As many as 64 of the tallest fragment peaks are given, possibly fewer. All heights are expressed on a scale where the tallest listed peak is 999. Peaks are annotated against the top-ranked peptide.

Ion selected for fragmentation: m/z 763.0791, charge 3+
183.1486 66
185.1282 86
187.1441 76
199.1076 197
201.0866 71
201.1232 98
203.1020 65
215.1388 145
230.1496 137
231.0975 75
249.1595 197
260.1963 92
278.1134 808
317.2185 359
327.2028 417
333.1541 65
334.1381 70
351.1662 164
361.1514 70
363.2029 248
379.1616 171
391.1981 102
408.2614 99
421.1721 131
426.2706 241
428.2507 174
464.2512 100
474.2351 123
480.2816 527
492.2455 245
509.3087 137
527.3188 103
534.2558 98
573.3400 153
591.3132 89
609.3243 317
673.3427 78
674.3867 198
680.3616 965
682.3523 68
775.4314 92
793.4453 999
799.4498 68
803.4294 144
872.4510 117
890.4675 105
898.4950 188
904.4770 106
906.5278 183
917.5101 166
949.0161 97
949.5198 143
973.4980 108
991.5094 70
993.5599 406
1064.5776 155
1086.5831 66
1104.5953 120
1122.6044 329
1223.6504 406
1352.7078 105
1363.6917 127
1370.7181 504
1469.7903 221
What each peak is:
y2	260.1963
y3	317.2185
y4	480.2816
y5	609.3243
y6	680.3616
y7	793.4453
y8	906.5278
y9	993.5599
y10	1122.6044
y11	1223.6504
y12	1370.7181
y13	1469.7903
y14++	799.4498
y16++	898.4950
y17++	949.0161
b3	278.1134
b4	391.1981
b5	492.2455
b9	917.5101
b10	1064.5776
b17++	904.4770
y5-H2O	591.3132
y7-H2O	775.4314
y10-H2O	1104.5953
y12-H2O	1352.7078
b5-H2O	474.2351
b13-H2O	1363.6917
b13-H2O++	682.3523
a4	363.2029
a5	464.2512
int. LA	185.1282
int. IT-CO	187.1441
int. TP	199.1076
int. AE	201.0866
int. SL	201.1232
int. TE-CO	203.1020
int. IT	215.1388
int. TK	230.1496
int. TE	231.0975
int. PTK	327.2028
int. AEYG	421.1721
int. PTKV	426.2706
int. TPTK	428.2507
int. PTKVF	573.3400
int. PTKVFT	674.3867
y17++ isotope	949.5198
Best candidate: GGYITPTKVFTESLLAEYGIK [firm, 99%]
Modified residues: none; Matched intensity: 85%; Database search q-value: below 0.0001; Protein match: Sulfide-quinone reductase, putative (CT0117, Q8KG51); Location: 227-247; Species: Chlorobaculum tepidum; Observed mass: 2286.215 Da

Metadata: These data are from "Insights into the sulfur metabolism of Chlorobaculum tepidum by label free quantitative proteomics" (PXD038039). The material is from Chlorobaculum tepidum TLS. Sample conditions: material: whole cell lysate; time: 40 hours post incubation. The protease used was trypsin. Fragmentation technique: HCD.